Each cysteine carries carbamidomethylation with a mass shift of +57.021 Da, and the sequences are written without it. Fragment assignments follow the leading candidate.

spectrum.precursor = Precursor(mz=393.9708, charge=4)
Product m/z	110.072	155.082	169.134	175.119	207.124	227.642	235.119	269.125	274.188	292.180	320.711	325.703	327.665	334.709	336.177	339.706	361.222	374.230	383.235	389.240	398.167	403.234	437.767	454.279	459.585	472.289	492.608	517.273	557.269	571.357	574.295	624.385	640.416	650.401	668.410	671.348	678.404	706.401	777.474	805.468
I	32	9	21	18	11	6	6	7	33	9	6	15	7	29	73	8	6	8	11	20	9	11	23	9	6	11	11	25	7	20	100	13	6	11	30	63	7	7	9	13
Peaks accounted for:
ion	m/z
y1	175.12
y2	274.19
y3	403.23
y4	517.27
y5	574.30
y6	671.35
y6 2+	336.18
y12 3+	459.59
y13 3+	492.61
b4	454.28
b4 2+	227.64
b6	668.41
b6 2+	334.71
b7 2+	383.24
y5-NH3	557.27
y6-NH3 2+	327.67
b6-H2O	650.40
b6-H2O 2+	325.70
b7-H2O 2+	374.23
a2	169.13
a6	640.42
PG internal	155.08
PH-CO internal	207.12
PH internal	235.12
PGN internal	269.13
PGNE internal	398.17
TRIT internal	472.29
immonium H	110.07
Top hit: PVTRITPHPGNEVR, probability 0.99
PTMs: none
Precursor mass error: +0.6 ppm
Intensity explained: 81%
Backbone bonds with an ion: 11 of 13
Neutral mass: 1571.854 Da
Order not shown by the fragments: T3-R4, I5-T6

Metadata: Recorded for this sample: run type: standard. Ions fragmented via HCD. Origin: chemical peptide synthesis.